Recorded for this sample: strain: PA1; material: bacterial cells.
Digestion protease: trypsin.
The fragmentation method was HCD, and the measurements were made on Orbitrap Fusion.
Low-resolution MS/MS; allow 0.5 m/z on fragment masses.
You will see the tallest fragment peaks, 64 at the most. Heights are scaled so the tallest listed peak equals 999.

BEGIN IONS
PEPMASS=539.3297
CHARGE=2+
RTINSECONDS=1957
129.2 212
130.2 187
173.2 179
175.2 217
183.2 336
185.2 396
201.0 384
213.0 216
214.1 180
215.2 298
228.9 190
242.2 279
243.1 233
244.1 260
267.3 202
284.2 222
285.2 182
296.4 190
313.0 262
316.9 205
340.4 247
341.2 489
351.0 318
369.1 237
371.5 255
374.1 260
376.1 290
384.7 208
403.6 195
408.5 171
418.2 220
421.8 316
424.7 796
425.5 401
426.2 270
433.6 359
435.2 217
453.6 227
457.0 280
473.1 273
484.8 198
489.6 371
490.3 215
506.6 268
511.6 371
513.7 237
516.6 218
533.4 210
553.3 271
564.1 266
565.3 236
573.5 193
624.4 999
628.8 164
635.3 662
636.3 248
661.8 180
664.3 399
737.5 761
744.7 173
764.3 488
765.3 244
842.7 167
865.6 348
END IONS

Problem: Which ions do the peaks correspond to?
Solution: 175.2 (y1 +R), 553.3 (y4 +QHL), 624.4 (y5 +A), 737.5 (y6 +I), 865.6 (y7 +Q), 433.6 (y7^2), 341.2 (b3 +VLQ), 185.2 (a2)

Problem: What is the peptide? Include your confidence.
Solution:
* VLQIAQHLR (confidence 99%)

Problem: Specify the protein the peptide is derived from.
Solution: HD domain-containing protein (KEC54_15095, A0AAX3W8Z7), residues 263 to 271 (shared; other genes: 2).